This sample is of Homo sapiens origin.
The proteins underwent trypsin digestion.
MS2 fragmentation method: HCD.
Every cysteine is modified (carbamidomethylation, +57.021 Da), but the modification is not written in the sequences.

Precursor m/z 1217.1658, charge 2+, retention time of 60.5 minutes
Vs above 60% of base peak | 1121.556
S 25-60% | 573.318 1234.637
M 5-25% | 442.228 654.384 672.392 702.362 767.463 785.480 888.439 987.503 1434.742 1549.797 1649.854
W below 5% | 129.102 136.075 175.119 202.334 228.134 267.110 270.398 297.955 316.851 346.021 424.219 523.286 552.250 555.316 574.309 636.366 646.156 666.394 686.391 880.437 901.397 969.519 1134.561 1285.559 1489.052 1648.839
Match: IVSATSLLVDSILPGSSYEVQVR 0.90
Mods: none
Molecular formula: C108H181N27O36
Calculated mass: 2432.3163 Da
Error: +0.3 ppm
Share of listed intensity explained: 59%
Cleavages seen: 8 of 22
Observed mass: 2432.317 Da
Order not shown by the fragments: I1-L7, S11-I12, P14-S16, S17-V22
Peak identities: 136.075 [immonium Y]; 175.119 [y1]; 228.134 [int VQ]; 654.384 [b7-H2O]; 672.392 [b7]; 767.463 [b8-H2O]; 785.480 [b8]; 880.437 [y7]; 1121.556 [y10]; 1234.637 [y11]; 1434.742 [y13]; 1549.797 [y14]; 1648.839 [y15]